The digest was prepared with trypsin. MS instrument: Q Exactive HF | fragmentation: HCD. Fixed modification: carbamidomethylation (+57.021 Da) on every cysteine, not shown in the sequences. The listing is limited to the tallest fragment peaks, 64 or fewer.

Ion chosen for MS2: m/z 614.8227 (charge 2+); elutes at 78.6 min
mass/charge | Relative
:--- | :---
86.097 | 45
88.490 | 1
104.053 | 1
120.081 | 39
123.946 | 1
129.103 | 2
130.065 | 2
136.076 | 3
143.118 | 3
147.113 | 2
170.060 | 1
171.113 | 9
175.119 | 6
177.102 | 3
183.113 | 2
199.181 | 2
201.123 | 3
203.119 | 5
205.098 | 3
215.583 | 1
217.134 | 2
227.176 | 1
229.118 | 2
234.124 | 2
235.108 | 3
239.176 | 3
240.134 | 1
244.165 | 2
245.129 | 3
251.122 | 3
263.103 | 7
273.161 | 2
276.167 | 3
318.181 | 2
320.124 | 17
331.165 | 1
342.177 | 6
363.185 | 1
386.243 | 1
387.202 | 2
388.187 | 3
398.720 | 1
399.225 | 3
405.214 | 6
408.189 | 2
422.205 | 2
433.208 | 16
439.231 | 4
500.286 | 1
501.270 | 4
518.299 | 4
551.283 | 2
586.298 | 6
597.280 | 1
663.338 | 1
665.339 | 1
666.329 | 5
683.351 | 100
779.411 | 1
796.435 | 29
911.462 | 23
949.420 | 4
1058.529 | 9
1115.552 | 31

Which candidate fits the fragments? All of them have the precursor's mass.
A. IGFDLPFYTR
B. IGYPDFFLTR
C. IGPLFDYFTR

Pick A, IGFDLPFYTR.

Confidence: 99%
Peak identities: y1 = 175.119, y2 = 276.167, y3 = 439.231, y4 = 586.298, y5 = 683.351, y5^2 = 342.177, y6 = 796.435, y6^2 = 398.720, y7 = 911.462, y8 = 1058.529, y9 = 1115.552, b2 = 171.113, b3 = 318.181, b4 = 433.208, y3-NH3 = 422.205, y5-H2O = 665.339, y5-NH3 = 666.329, y6-NH3 = 779.411, a2 = 143.118, a4 = 405.214, internal GF-CO = 177.102, internal DL-CO = 201.123, internal GF = 205.098, internal PF-CO = 217.134, internal DL = 229.118, internal FD-CO = 235.108, internal PF = 245.129, internal FD = 263.103, internal GFD = 320.124, internal PFY = 408.189, Imm-L/I = 86.097, Imm-F = 120.081, Imm-Y = 136.076